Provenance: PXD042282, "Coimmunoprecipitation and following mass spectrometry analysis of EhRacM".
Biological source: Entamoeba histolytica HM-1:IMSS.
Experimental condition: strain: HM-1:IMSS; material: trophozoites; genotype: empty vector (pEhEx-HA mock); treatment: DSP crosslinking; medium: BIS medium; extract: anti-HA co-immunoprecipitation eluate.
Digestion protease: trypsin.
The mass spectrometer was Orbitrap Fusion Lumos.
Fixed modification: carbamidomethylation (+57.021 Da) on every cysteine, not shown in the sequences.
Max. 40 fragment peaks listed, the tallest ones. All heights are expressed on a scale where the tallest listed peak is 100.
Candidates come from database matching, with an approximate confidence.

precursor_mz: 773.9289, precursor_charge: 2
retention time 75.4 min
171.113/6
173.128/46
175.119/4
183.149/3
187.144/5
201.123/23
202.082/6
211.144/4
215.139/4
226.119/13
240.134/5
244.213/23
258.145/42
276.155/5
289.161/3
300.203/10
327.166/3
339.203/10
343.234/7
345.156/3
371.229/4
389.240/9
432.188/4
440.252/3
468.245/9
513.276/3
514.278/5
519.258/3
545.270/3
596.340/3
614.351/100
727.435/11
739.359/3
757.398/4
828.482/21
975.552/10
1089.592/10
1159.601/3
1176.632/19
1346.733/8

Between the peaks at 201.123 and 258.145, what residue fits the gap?
Subtraction gives 57.022, which matches the residue mass of glycine (G) (57.021).

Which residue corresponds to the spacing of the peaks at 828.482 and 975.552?
Gap of 147.070 observed, consistent with residue mass 147.068 for phenylalanine (F).

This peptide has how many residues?
14 amino acid residues.

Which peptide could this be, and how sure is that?
SIGLSNFTIPQIEK
ID confidence: 99%

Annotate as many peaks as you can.
int. IG (171.113); a2 (173.128); int. IP-CO (183.149); int. TI-CO (187.144); b2 (201.123); int. SN (202.082); int. IP (211.144); int. TI (215.139); int. PQ (226.119); b3-H2O (240.134); b3 (258.145); y2 (276.155); int. IPQ (339.203); a4 (343.234); b4 (371.229); y3 (389.240); b5-H2O (440.252); int. PQIE (468.245); y5-H2O (596.340); y5 (614.351); y6 (727.435); y7 (828.482); y8 (975.552); y9 (1089.592); y10-NH3 (1159.601); y10 (1176.632); y12 (1346.733)

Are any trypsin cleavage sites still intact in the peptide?
No site was missed.

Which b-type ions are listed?
b2, b3 and b4.